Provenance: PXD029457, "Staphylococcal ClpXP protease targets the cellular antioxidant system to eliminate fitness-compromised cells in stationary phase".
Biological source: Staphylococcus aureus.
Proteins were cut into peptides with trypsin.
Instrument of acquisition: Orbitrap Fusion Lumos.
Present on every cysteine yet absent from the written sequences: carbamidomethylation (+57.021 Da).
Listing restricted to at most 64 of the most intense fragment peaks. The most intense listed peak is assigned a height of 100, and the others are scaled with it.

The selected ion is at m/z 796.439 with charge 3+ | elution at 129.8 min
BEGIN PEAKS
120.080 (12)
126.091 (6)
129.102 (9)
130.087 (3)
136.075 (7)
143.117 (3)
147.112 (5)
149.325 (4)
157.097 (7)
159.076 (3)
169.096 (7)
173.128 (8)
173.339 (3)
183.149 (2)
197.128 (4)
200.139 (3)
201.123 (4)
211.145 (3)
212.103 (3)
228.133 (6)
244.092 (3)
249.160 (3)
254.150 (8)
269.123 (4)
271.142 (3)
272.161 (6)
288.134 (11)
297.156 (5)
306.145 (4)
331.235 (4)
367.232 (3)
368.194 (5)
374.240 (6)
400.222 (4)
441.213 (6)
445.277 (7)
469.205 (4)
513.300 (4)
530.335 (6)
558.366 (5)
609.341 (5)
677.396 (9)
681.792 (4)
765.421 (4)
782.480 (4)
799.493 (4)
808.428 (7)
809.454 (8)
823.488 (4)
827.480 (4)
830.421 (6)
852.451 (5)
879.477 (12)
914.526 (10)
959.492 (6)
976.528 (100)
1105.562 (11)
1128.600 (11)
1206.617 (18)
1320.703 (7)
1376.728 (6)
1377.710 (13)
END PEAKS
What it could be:
- GVASAAGISALLGITEPAMFGVNLK (prob. 0.99)
Modified residues: none; Calculated monoisotopic mass: 2386.2930 Da; Bonds covered: 12 of 24; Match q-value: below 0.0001; Measured neutral mass: 2386.295 Da
Ions assigned:
y9: 976.528
y11: 1206.617
imm F: 120.080
y8: 879.477
y10: 1105.562
y6: 677.396
a2: 129.102
internal ISA-H2O: 254.150
internal IS-CO: 173.128
b2: 157.097
y7: 808.428
internal PA: 169.096
y9-NH3: 959.492
y13: 1376.728
b3: 228.133
y3: 374.240
internal ISA: 272.161
y5: 530.335
b4-H2O: 297.156
y1: 147.112
b5-H2O: 368.194
b8-H2O: 609.341
internal IS: 201.123
y5-NH3: 513.300
internal AS: 159.076
y1-NH3: 130.087
a3: 200.139